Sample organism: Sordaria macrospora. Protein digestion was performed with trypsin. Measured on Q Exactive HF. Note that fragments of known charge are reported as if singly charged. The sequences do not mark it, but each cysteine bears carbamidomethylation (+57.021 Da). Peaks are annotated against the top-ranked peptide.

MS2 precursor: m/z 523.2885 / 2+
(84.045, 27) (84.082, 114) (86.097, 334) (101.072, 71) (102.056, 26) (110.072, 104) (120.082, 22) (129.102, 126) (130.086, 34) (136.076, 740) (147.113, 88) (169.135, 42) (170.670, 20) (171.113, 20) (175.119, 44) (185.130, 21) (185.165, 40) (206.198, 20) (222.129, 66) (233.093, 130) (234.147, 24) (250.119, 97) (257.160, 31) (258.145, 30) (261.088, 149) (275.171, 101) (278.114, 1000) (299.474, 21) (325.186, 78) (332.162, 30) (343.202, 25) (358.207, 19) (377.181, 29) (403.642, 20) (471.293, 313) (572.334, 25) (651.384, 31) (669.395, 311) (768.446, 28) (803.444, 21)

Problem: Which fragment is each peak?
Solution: y1 +K at 147.11 | y2 +Q at 275.17 | y4 +PV at 471.29 | y5 +T at 572.33 | y6 +P at 669.40 | b2 +YN at 278.11 | b3 +V at 377.18 | y1-H2O at 129.10 | y1-NH3 at 130.09 | y2-H2O at 257.16 | y2-NH3 at 258.15 | y6-H2O at 651.38 | b2-NH3 at 261.09 | a2 at 250.12 | int PVQ at 325.19 | imm. Q-NH3 at 84.05 | imm. K-NH3 at 84.08 | imm. Q at 101.07 | imm. Y at 136.08

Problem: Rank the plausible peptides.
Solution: YNVPTPVQK
ID confidence: 99%
Alternative assignments: nothing close

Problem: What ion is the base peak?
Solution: The peak at m/z 278.114 belongs to b2, i.e. the first 2 residues (YN), charge 1+.